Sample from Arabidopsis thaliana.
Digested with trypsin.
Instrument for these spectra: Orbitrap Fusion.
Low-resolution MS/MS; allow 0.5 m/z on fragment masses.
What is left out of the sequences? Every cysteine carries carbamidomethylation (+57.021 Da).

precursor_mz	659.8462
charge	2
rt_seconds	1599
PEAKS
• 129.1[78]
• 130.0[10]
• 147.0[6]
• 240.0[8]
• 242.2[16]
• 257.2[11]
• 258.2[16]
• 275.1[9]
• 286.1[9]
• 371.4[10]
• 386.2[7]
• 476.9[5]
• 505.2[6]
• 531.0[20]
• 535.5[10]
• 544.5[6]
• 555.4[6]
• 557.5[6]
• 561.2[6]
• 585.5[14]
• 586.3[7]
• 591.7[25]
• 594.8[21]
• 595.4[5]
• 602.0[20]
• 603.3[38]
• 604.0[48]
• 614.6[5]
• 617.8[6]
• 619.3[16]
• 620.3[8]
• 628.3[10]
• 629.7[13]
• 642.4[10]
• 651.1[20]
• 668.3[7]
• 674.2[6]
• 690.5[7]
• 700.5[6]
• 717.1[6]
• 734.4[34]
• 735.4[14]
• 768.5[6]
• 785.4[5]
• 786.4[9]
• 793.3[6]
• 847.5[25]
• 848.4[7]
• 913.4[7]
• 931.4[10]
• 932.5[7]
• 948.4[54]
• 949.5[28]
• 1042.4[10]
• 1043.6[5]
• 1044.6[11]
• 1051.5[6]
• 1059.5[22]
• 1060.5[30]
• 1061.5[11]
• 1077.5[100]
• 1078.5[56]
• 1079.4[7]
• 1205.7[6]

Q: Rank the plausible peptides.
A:
* IKETLDNTEQK - secure

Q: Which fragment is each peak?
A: 1077.5 y9; 129.1 y1-H2O; 1078.5 y9 isotope; 948.4 y8; 603.3 y10++; 734.4 y6; 1060.5 y9-NH3; 949.5 y8 isotope; 847.5 y7; 1059.5 y9-H2O; 651.1 prec-H2O++; 242.2 b2; 619.3 y5; 258.2 y2-NH3; 735.4 y6 isotope; 585.5 b5; 1044.6 b9; 1061.5 y9-NH3 isotope; 257.2 y2-H2O; 371.4 b3; 931.4 y8-NH3; 275.1 y2; 786.4 a7; 620.3 y5 isotope; 386.2 y3-H2O; 586.3 b5 isotope; 932.5 y8-NH3 isotope; 848.4 y7 isotope; 505.2 y4; 147.0 y1; 1205.7 y10; 700.5 b6